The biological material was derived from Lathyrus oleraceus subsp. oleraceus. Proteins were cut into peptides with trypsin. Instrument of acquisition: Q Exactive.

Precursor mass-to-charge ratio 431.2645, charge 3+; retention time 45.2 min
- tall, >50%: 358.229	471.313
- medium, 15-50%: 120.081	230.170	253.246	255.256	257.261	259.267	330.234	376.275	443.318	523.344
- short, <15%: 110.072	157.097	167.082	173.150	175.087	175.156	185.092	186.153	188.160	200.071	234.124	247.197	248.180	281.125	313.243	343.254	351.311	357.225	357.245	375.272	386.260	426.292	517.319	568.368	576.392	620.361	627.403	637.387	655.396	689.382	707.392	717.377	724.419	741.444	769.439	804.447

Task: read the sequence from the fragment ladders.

Precursor m/z 431.2645 at 3+ works out to 1290.772 Da neutral mass.

y-ion ladder, read starting at the C-terminus, from H2O plus a proton (19.018):
y1 376.275: +357.257 = K(+229.16)
y2 523.344: +147.069 = F
y3 637.387: +114.043 = N
y4 724.419: +87.032 = S
Last y ion to whole peptide (MH+): 567.36 = a gap that this step does not resolve

Here is the b series, read from the N-terminus and starting from a proton (1.007):
b1 358.229: +357.222 = Q with the terminal +229.16
b2 471.313: +113.084 = L/I
b3 568.368: +97.055 = P
b4 655.396: +87.028 = S
b5 769.439: +114.043 = N
Remaining mass between the last b ion and MH+ - H2O: 504.33 = perhaps F + K(+229.16) (order unknown)

Peptide match [TMT6plex]-QLPSNFK[TMT6plex]; calc. mass 1290.770 Da. These steps cannot tell L from I.

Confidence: almost certain, 99%
Peak labels: [(376.275, "y1 +K[TMT6plex]"), (523.344, "y2 +F"), (637.387, "y3 +N"), (724.419, "y4 +S"), (358.229, "b1 +[TMT6plex]-Q"), (471.313, "b2 +L"), (568.368, "b3 +P"), (655.396, "b4 +S"), (769.439, "b5 +N"), (620.361, "y3-NH3"), (707.392, "y4-NH3"), (804.447, "y5-NH3"), (330.234, "a1"), (443.318, "a2"), (627.403, "a4"), (741.444, "a5"), (157.097, "PS-CO internal"), (167.082, "PS-H2O internal"), (185.092, "PS internal"), (120.081, "immonium F"), (230.170, "whole tag")]